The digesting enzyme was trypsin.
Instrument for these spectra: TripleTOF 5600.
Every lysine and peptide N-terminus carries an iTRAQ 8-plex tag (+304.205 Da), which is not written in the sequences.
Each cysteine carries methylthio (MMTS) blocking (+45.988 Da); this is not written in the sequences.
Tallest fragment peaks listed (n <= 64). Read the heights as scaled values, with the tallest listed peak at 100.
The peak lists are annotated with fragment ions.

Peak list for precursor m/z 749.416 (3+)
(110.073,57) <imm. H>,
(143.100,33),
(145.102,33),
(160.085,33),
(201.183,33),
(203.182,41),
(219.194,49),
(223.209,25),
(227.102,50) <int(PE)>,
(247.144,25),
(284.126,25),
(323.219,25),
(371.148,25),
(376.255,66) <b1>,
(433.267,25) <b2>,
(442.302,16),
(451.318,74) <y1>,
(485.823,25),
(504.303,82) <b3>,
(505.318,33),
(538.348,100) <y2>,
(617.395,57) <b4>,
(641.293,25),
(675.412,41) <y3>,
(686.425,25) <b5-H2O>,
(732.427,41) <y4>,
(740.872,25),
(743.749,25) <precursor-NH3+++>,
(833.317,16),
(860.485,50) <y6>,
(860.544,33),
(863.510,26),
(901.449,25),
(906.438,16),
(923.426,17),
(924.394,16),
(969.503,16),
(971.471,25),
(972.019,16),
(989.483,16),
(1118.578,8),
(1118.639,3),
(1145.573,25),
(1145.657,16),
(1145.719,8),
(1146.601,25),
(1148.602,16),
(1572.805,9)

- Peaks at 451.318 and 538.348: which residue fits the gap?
  The peaks are 87.030 apart, matching serine (S) with residue mass 87.032.

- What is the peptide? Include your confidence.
  AGAISASGPELQGAGHSK
Conf.: 0.99

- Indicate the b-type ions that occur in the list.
  b1, b2, b3 and b4.

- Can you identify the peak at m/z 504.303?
  At m/z 504.303: b3, corresponding to the first 3 residues (AGA), charge 1+.

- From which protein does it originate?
  Neuroblast differentiation-associated protein AHNAK (AHNAK, Q09666), residues 226 to 243.